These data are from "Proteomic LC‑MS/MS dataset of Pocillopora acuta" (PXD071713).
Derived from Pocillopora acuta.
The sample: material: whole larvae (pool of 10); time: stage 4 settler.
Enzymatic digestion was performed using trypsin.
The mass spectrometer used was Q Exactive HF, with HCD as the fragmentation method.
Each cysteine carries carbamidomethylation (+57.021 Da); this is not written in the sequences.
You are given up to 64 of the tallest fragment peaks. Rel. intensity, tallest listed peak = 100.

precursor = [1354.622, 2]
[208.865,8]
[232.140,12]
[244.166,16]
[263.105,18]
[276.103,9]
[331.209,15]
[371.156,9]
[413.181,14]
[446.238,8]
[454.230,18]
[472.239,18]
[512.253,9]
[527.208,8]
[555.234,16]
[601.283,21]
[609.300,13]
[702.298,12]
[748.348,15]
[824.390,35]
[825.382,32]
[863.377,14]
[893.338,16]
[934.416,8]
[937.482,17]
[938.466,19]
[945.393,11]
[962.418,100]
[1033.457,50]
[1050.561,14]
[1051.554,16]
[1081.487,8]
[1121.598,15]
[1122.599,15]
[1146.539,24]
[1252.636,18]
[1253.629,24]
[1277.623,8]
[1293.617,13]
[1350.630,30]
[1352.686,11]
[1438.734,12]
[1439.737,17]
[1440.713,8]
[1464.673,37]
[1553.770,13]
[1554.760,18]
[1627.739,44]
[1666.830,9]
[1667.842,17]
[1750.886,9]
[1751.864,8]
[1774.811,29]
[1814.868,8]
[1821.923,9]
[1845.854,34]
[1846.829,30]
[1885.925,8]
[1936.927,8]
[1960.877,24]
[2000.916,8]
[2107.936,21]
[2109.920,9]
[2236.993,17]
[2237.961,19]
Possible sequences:
* DDKLEFDAFYNGFLAPYFGCYR - 90%
Modifications: only the fixed ones
Chemical formula: C128H170N28O36S
Calculated mass: 2707.2053 Da
Explained intensity: 49%
Cleavages seen: 14 of 21
Order taken from the database: D1-L4, P16-Y17, G19-R22
Interpreted peaks:
ion	m/z
b4-H2O	454.23
b4	472.24
y4	555.23
b5	601.28
y5	702.30
b6	748.35
b7	863.38
b8	934.42
y7-NH3	945.39
y7	962.42
y8	1033.46
b9	1081.49
y9	1146.54
y10	1293.62
y11	1350.63
y12	1464.67
y13	1627.74
y14	1774.81
y15	1845.85
y16	1960.88
y17	2107.94
y18	2236.99
Looks chimeric with: SVGADNYDAM[+15.9949]LDSVMALISQYDVGR, charge 2, m/z 1353.62; its peaks: y2 232.14, y3 331.21, y4 446.24, y5 609.30, y7 824.39, y9 1050.56, y10 1121.60, y11 1252.64, y13 1438.73, y14 1553.77